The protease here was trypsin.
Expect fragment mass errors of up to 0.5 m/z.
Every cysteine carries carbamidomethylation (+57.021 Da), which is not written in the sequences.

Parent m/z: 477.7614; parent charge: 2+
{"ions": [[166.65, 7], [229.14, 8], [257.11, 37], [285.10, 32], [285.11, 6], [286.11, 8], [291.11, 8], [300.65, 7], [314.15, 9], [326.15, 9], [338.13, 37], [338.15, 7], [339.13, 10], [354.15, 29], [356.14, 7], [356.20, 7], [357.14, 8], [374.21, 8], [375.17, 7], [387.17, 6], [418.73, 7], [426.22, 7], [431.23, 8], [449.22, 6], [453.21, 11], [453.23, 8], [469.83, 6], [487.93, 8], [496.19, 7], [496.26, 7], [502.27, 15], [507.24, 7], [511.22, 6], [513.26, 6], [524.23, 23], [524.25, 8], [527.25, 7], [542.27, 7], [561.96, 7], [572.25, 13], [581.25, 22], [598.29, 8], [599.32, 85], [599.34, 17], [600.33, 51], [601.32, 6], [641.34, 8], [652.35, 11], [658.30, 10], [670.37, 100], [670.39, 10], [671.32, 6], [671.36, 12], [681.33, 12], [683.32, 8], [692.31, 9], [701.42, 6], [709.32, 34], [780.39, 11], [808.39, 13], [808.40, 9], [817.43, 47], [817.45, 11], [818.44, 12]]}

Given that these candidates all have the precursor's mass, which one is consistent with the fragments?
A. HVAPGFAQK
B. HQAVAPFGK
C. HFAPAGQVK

HFAPAGQVK, listed as C. The matched b and y ions number 2 for A, 3 for B and 15 for C.

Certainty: 0.99
Peak assignments:
| m/z | ion |
|---|---|
| 229.14 | y2-NH3 |
| 257.11 | a2 |
| 285.10 | b2 |
| 338.13 | b3-H2O |
| 356.14 | b3 |
| 357.14 | y3-NH3 |
| 374.21 | y3 |
| 431.23 | y4 |
| 453.21 | b4 |
| 496.26 | a5 |
| 502.27 | y5 |
| 524.23 | b5 |
| 581.25 | b6 |
| 599.32 | y6 |
| 652.35 | y7-H2O |
| 670.37 | y7 |
| 681.33 | a7 |
| 692.31 | b7-NH3 |
| 709.32 | b7 |
| 780.39 | a8 |
| 808.39 | b8 |
| 817.43 | y8 |